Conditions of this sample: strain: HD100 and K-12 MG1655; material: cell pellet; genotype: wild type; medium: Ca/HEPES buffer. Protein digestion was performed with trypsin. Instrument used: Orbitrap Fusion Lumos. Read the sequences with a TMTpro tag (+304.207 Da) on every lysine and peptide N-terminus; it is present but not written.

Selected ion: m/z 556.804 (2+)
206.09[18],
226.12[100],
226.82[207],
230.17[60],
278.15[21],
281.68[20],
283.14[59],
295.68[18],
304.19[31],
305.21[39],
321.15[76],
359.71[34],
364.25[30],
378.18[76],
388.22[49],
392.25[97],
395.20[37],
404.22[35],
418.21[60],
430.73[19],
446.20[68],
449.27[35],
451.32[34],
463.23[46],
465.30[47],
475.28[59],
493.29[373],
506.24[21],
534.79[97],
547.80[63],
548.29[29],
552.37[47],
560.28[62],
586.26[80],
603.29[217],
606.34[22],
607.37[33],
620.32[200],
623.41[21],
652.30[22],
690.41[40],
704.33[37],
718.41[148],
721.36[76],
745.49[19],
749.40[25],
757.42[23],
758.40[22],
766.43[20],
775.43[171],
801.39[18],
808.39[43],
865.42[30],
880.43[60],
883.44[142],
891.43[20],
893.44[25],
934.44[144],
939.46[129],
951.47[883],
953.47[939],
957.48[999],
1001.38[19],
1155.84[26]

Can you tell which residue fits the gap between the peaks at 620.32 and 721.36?
Taking the difference yields 101.04, in agreement with threonine (T), residue mass 101.05.

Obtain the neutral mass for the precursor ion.
It is 1111.593 Da, since (m/z − 1.00728) × 2 gives that value.

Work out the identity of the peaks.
{"283.14": "internal-PQG", "305.21": "intact tag", "321.15": "y2-17", "364.25": "a1", "378.18": "y3-17", "392.25": "b1", "395.20": "y3", "446.20": "internal-PQGY", "465.30": "a2", "475.28": "b2-18", "493.29": "b2", "506.24": "y4-17", "547.80": "precursor-18^2+", "548.29": "precursor-17^2+", "603.29": "y5-17", "620.32": "y5", "690.41": "a4", "704.33": "y6-17", "718.41": "b4", "721.36": "y6", "757.42": "b5-18", "758.40": "b5-17", "775.43": "b5"}

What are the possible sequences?
STPQGYR
How sure: 0.95